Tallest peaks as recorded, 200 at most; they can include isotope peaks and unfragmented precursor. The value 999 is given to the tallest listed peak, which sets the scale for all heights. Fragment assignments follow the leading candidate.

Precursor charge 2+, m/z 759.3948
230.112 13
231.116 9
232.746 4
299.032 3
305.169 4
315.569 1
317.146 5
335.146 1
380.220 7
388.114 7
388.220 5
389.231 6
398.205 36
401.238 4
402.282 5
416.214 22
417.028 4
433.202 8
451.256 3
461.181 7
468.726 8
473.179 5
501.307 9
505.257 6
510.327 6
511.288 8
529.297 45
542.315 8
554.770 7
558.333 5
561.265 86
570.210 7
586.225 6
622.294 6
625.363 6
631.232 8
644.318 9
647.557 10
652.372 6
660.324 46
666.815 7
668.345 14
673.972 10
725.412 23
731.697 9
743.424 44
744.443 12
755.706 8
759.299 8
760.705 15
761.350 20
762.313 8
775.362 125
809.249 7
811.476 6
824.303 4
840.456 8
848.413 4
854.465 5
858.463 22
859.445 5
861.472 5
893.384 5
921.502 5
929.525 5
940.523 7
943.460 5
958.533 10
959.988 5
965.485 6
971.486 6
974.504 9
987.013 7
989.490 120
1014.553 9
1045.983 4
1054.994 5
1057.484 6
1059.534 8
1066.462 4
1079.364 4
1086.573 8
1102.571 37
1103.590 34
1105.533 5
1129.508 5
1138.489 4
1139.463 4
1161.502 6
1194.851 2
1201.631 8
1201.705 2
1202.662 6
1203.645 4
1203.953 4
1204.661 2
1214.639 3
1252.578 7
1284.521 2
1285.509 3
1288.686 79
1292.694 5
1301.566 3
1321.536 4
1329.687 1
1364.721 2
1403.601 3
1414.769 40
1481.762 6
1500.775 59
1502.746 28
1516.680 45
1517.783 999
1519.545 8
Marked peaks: 433.202 y3; 561.265 y5; 660.324 y6; 775.362 y7; 989.490 y8; 1102.571 y9; 1201.631 y10; 1288.686 y11; 230.112 b2; 317.146 b3; 416.214 b4; 529.297 b5; 743.424 b6; 858.463 b7; 1014.553 b9; 1214.639 b11; 971.486 y8-H2O; 398.205 b4-H2O; 511.288 b5-H2O; 725.412 b6-H2O; 840.456 b7-H2O; 388.220 a4; 1517.783 p; 542.315 int(VLK[hydroxyisobutyryl]D)
Sequence: TQSVLK[hydroxyisobutyryl]DVGAEER - 0.90
Mass error: +1.1 ppm
Organism: Mus musculus
Residues the ladder does not order: T1-Q2, E12-R13

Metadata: Source species: Mus musculus. Digestion enzyme: trypsin. Instrument of acquisition: timsTOF Pro. These are deconvoluted peaks, so an ion of higher charge, the precursor included, can appear at its 1+ m/z.